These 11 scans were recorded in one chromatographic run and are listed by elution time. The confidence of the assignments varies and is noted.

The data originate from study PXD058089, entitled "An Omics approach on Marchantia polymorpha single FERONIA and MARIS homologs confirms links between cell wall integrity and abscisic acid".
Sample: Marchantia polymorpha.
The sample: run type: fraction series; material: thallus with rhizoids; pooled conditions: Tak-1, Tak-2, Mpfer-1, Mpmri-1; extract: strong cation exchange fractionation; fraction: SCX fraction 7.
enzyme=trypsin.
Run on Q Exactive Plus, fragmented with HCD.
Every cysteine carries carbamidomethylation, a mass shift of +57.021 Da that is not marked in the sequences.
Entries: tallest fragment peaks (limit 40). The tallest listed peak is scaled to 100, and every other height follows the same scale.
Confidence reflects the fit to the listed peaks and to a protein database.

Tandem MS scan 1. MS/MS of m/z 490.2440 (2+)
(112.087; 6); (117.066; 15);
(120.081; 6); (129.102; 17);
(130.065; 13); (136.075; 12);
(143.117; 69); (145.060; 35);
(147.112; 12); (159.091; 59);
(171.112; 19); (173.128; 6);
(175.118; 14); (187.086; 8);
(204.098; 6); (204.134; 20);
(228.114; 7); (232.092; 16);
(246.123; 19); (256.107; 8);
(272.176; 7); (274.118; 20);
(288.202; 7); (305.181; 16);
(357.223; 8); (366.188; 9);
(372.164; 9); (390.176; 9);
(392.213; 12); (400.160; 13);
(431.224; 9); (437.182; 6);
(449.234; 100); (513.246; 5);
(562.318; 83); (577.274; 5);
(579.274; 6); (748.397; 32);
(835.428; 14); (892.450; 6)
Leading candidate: unknown
Precursor neutral mass: 978.473 Da

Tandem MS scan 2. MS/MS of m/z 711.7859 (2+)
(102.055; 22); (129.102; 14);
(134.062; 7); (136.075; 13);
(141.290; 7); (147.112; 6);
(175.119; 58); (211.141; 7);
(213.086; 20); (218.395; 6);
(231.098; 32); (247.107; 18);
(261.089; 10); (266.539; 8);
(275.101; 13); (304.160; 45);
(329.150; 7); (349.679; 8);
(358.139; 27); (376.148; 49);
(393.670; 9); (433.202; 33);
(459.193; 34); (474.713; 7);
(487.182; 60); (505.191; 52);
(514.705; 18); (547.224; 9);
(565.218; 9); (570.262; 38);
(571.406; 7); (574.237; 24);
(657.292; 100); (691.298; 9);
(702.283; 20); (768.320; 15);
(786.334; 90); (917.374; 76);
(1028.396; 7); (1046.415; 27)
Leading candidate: none found
Precursor neutral mass: 1421.557 Da

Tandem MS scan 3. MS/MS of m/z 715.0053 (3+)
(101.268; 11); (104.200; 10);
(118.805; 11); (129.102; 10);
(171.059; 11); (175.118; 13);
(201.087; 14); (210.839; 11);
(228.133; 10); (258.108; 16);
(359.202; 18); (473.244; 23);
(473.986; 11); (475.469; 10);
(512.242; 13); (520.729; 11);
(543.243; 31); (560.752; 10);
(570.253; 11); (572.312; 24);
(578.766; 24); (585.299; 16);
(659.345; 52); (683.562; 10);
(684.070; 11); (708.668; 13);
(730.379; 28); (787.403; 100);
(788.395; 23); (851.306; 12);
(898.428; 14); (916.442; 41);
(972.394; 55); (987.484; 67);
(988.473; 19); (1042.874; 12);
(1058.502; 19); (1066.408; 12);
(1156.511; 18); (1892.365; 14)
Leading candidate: not identified
Precursor neutral mass: 2141.994 Da

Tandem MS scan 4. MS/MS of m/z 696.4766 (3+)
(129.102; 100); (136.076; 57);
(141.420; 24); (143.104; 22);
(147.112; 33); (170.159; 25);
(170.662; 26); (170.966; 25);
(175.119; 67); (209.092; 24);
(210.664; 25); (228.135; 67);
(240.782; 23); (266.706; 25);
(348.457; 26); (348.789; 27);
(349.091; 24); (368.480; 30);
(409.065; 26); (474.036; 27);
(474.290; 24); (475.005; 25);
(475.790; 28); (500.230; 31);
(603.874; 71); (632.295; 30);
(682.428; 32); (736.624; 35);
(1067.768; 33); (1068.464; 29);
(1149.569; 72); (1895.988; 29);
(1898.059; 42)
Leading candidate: no peptide assigned
Precursor neutral mass: 2086.408 Da

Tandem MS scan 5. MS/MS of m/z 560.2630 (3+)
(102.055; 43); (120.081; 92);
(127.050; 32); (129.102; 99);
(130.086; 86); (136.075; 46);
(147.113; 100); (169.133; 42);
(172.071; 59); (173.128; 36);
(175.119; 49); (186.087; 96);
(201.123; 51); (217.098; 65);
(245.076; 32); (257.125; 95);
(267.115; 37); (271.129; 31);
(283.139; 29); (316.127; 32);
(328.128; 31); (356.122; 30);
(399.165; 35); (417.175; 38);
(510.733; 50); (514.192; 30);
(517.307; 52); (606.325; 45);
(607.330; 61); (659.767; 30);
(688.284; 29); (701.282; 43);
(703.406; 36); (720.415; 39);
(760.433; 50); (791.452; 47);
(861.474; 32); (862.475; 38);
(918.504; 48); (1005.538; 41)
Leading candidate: no peptide assigned
Precursor neutral mass: 1677.767 Da

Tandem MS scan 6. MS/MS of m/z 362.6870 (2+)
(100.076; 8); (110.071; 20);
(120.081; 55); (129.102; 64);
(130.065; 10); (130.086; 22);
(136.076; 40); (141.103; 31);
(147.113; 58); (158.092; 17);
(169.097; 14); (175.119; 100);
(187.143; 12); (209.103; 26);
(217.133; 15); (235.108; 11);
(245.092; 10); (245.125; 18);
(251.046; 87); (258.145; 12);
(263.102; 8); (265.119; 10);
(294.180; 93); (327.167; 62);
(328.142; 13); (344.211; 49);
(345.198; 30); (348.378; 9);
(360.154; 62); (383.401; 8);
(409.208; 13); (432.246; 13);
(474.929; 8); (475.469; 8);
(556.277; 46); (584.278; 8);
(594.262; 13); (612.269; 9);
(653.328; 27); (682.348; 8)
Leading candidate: unidentified
Precursor neutral mass: 723.359 Da

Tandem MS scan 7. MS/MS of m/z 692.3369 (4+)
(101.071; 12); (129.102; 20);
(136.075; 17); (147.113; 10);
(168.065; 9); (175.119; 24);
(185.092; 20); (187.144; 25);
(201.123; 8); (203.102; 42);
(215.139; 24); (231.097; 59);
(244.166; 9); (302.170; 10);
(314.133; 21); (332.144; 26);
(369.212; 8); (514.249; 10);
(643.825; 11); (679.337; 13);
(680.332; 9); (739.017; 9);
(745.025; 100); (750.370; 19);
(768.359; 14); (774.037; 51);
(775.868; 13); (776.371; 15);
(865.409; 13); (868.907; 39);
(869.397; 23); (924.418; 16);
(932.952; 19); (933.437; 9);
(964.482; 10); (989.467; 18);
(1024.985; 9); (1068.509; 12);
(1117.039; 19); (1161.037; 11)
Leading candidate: not identified
Precursor neutral mass: 2765.318 Da

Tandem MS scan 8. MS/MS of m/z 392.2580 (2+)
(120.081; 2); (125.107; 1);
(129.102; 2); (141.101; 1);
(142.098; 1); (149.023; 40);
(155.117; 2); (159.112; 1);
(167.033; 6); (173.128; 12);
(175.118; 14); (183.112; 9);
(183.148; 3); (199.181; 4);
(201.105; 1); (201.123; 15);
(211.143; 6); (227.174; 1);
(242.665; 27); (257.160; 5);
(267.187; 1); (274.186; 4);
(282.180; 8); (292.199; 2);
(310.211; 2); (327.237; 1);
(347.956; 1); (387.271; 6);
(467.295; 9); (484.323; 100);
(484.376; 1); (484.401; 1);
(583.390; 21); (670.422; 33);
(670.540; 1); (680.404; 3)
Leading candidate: LSVPLVR
Estimated confidence: highly likely
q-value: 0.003
Precursor neutral mass: 782.501 Da
Residues whose order the peaks leave open: none
Assigned peaks: 173.128 = a(2), 175.118 = y(1), 183.112 = b(2)-18, 183.148 = int(PL-28), 201.123 = b(2), 211.143 = int(PL), 242.665 = y(4)^2+, 257.160 = y(2)-17, 274.186 = y(2), 282.180 = b(3)-18, 292.199 = y(5)^2+, 310.211 = int(VPL), 387.271 = y(3), 467.295 = y(4)-17, 484.323 = y(4), 583.390 = y(5), 670.422 = y(6)

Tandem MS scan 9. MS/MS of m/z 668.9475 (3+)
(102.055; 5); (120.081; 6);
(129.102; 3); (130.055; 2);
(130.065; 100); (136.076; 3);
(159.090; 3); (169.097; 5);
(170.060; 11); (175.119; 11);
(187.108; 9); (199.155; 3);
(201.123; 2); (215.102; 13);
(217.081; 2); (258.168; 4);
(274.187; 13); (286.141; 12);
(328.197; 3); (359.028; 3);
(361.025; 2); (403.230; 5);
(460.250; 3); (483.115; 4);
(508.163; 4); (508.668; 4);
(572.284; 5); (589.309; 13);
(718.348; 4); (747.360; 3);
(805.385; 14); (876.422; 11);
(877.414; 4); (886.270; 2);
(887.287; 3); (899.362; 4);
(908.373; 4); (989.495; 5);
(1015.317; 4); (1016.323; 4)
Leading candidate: unassigned
Precursor neutral mass: 2003.821 Da

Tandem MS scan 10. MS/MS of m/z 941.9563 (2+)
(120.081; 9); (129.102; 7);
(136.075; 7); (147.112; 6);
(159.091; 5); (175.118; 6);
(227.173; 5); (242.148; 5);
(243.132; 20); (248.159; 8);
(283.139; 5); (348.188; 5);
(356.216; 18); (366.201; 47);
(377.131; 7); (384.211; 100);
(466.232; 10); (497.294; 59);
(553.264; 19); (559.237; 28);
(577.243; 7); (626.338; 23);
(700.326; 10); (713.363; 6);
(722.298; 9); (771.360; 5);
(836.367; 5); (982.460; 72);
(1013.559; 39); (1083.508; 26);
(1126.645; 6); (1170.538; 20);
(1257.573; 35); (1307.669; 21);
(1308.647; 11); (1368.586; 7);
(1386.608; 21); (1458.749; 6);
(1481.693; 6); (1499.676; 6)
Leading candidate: unknown
Precursor neutral mass: 1881.898 Da

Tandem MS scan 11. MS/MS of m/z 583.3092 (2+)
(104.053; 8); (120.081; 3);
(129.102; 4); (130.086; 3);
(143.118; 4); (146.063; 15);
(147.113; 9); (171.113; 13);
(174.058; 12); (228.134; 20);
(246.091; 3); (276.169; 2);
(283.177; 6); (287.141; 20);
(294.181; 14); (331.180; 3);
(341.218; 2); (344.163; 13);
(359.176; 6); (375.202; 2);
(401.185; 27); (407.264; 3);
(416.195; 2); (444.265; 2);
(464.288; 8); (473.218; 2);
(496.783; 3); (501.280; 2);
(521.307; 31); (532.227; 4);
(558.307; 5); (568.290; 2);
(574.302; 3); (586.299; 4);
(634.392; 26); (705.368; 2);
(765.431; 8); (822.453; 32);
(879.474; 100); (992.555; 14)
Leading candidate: unidentified
Precursor neutral mass: 1164.604 Da